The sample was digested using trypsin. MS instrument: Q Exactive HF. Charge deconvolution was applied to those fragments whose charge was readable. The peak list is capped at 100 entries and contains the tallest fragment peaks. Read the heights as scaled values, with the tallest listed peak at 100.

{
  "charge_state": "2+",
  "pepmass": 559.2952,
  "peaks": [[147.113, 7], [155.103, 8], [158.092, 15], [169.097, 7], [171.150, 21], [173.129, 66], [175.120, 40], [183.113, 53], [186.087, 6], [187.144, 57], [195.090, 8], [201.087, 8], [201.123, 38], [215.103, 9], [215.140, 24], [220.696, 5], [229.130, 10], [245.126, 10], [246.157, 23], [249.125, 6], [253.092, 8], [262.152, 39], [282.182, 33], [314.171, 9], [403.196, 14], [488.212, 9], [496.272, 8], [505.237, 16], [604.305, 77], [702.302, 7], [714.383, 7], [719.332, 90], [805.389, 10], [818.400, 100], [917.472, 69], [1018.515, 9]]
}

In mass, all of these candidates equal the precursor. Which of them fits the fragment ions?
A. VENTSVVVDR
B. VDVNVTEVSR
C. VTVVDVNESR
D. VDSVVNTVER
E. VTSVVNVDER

(C)
Matched fragment ions of the b and y series: 2 for A, 5 for B, 9 for C, 3 for D and 4 for E.

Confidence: 99%
Assignments: [(158.09, "y1-NH3"), (173.13, "a2"), (175.12, "y1"), (183.11, "b2-H2O"), (201.12, "b2"), (215.10, "internal-VD"), (245.13, "y2-NH3"), (262.15, "y2"), (282.18, "b3-H2O"), (314.17, "internal-VVD"), (488.21, "y4-NH3"), (496.27, "b5-H2O"), (505.24, "y4"), (604.31, "y5"), (702.30, "y6-NH3"), (719.33, "y6"), (818.40, "y7"), (917.47, "y8"), (1018.52, "y9")]